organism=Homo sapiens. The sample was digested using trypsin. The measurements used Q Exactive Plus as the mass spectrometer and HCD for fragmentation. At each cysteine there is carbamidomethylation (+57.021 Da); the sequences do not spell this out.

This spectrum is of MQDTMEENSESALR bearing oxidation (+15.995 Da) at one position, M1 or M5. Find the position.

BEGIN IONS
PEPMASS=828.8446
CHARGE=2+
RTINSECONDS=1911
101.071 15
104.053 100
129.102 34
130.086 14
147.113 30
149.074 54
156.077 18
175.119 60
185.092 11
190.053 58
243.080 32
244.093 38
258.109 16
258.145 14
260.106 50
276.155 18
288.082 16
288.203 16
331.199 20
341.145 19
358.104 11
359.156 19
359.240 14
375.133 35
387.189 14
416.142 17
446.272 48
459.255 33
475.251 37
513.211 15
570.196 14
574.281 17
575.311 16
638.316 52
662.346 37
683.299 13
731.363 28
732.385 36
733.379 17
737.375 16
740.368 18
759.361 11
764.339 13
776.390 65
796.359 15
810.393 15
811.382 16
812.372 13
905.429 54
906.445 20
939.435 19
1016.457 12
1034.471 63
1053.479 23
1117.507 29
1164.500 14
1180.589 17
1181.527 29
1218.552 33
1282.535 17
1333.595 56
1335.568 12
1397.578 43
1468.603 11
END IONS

ion(s): b2 at 260.106, b3 at 375.133 and y12 at 1397.578 | fits: M5 | does not fit: M1. Modified at M5: MQDTM[+15.9949]EENSESALR.

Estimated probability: 99%
Matched peaks: 104.05 [imm. M] | 776.39 [y7] | 1034.47 [y9] | 175.12 [y1] | 905.43 [y8] | 260.11 [b2] | 446.27 [y4] | 1397.58 [y12] | 244.09 [internal-QD] | 662.35 [y6] | 375.13 [b3] | 1218.55 [y11-64] | 243.08 [b2-17] | 1117.51 [y10-64] | 575.31 [y5] | 288.20 [y2] | 101.07 [imm. Q] | 359.24 [y3] | 1016.46 [y9-18] | 358.10 [b3-17] | 759.36 [y7-17]